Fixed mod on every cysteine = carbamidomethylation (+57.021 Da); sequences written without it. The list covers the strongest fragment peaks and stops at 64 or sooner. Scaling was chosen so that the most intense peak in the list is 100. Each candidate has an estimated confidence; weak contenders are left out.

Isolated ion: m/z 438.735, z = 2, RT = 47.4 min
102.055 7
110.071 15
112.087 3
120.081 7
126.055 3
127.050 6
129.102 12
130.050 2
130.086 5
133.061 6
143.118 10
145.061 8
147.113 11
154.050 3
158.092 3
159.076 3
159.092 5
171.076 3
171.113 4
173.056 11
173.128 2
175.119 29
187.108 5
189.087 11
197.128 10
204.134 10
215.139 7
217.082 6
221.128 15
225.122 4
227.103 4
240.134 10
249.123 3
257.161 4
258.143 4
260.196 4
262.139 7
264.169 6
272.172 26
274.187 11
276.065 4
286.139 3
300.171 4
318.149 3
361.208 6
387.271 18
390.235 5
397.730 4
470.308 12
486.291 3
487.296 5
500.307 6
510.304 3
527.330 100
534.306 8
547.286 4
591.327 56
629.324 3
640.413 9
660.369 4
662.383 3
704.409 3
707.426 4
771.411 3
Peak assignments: 175.119 = y1, 274.187 = y2, 387.271 = y3, 534.306 = y4, 591.327 = y5, 704.409 = y6, 173.056 = b2, 286.139 = b3, 158.092 = y1-NH3, 257.161 = y2-NH3, 470.308 = y4-CH4SO, 527.330 = y5-CH4SO, 640.413 = y6-CH4SO, 145.061 = a2, 258.143 = a3, 318.149 = int LGM[+15.9949], 112.087 = imm R-NH3
Putative peptide: DGLGM[+15.9949]IVR (near certain, 99%)
Modified residues: oxidation on M5
Chemical formula: C36H65N11O12S
Monoisotopic mass: 875.4535 Da
Share of listed intensity explained: 49%
Source protein: Multiple PDZ domain protein (MPDZ, O75970)
Position in protein: 1027-1034
Residues whose order the peaks leave open: D1-G2

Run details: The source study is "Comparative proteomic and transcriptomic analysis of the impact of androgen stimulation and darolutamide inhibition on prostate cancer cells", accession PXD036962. The specimen is from Homo sapiens. The sample: strain: VCaP; material: prostate cancer cell line. The proteins were cleaved with trypsin. The peptide ions were fragmented by HCD; the mass spectrometer was Q Exactive Plus.